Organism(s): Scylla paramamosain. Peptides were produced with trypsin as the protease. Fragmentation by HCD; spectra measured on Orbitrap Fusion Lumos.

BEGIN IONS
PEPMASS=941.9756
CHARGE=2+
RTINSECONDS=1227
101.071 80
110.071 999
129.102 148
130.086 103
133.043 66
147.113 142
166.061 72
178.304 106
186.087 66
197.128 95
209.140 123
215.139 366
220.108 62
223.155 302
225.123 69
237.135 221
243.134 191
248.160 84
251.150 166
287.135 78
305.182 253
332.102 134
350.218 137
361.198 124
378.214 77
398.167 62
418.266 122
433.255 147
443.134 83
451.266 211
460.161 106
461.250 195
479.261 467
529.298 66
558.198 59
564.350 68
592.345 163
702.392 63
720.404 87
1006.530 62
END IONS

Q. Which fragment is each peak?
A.
101.071,Q immonium
110.071,H immonium
129.102,y(1)-H2O
130.086,y(1)-NH3
133.043,C(cam) immonium
147.113,y(1)
186.087,internal-GQ
209.140,internal-VH-CO
215.139,a(2)
223.155,internal-HI-CO
225.123,b(2)-H2O
237.135,internal-VH
243.134,b(2)
248.160,y(2)
251.150,internal-HI
287.135,internal-QTG
305.182,y(3)
332.102,internal-C[Carbamidomethyl]GN
350.218,internal-IVH
418.266,y(4)
451.266,a(4)
460.161,internal-QC[Carbamidomethyl]GN
461.250,b(4)-H2O
479.261,b(4)
529.298,y(5)-NH3
564.350,a(5)
592.345,b(5)
702.392,b(6)-H2O
720.404,b(6)
1006.530,b(9)

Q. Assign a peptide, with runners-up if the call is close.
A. EIVHIQTGQC[Carbamidomethyl]GNQIGTK (confidence 0.99)

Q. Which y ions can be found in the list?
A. y1, y2, y3 and y4.

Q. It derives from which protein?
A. Tubulin beta chain (O3P69_006980, A0AAW0V3A9), residues 3 to 19; the same sequence is also encoded elsewhere (other genes: 1).